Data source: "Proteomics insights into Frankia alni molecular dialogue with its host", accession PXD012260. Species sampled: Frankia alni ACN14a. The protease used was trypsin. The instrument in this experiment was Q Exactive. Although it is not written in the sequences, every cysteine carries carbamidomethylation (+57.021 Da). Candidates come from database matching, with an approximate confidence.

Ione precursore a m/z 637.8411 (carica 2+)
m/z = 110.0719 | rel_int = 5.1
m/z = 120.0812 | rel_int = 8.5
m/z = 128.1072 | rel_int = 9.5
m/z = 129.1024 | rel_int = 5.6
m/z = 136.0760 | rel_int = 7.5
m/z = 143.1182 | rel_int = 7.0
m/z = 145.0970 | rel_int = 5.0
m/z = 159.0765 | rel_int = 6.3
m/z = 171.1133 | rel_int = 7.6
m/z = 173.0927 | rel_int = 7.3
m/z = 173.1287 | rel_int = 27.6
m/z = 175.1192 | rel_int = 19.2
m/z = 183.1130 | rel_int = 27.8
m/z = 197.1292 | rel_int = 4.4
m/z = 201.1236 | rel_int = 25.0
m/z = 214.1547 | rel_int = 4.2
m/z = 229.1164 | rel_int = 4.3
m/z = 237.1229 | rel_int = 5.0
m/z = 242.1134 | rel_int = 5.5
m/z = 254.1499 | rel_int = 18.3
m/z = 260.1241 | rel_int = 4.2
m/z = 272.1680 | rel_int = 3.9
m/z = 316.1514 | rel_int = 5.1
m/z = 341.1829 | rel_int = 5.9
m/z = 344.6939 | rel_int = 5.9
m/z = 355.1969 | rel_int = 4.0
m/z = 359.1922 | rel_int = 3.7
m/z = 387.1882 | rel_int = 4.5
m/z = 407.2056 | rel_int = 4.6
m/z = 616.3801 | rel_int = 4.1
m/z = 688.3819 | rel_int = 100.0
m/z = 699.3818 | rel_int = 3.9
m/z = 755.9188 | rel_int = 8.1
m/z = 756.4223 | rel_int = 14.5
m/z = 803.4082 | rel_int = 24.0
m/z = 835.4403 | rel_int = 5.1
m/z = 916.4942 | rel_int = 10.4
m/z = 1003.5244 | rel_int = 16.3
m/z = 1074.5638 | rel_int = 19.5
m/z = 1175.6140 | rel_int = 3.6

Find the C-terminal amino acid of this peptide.
R, arginine.

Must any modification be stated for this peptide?
None.

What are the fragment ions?
688.3819 (y6) | 183.1130 (b2-H2O) | 173.1287 (a2) | 201.1236 (b2) | 803.4082 (y7) | 1074.5638 (y10) | 175.1192 (y1) | 254.1499 (b3-H2O) | 1003.5244 (y9) | 916.4942 (y8) | 173.0927 (TA internal) | 159.0765 (AS internal) | 341.1829 (b4-H2O) | 344.6939 (y6++) | 242.1134 (TAS-H2O internal) | 316.1514 (SLD internal) | 145.0970 (TA-CO internal) | 407.2056 (y3) | 387.1882 (ASLD internal) | 229.1164 (LD internal) | 260.1241 (TAS internal) | 359.1922 (b4) | 1175.6140 (y11)

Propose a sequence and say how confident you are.
VTASLDPALTMR, very strong, 99%

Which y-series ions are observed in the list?
y1, y3, y6, y7, y8, y9, y10 and y11.

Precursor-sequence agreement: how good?
The calculated value is m/z 637.8423, and the resulting error is -1.9 ppm.

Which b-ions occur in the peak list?
b2 and b4.